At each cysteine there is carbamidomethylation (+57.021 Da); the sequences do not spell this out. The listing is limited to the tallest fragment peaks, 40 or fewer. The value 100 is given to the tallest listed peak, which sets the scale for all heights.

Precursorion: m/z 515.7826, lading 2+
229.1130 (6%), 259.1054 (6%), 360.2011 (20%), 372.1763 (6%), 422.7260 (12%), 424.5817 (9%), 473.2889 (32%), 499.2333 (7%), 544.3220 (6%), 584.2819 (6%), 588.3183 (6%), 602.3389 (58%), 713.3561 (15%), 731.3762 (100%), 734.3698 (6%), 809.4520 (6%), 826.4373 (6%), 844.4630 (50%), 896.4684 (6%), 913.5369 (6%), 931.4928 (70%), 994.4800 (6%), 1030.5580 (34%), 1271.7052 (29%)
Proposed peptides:
1. VSLEELNAR (confidence 0.99)
Modified residues: none; Chemical formula: C43H75N13O16; Calculated monoisotopic mass: 1029.5455 Da; Backbone bonds with an ion: 6 of 8; Observed mass: 1029.551 Da
Annotation: 360.2011 y3; 473.2889 y4; 602.3389 y5; 713.3561 y6-H2O; 731.3762 y6; 826.4373 y7-H2O; 844.4630 y7; 931.4928 y8; 1030.5580 p

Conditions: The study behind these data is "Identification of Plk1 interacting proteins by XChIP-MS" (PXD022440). The sample was taken from Xenopus laevis. The study asks which chromatin-bound and nuclear proteins interact with Polo-like kinase 1 during unperturbed DNA replication in Xenopus egg extracts. Sperm nuclei replicated in extract for 15 or 60 minutes were cross-linked, their chromatin was sheared, and it was immunoprecipitated with anti-Plk1 or pre-immune control serum before shotgun proteomics. Experimental condition: material: chromatin immunoprecipitate from sperm nuclei replicated in egg extract; extract: formaldehyde cross-linked chromatin immunoprecipitation, in-gel tryptic digest. The sample was digested using trypsin. The data come from TripleTOF 4600.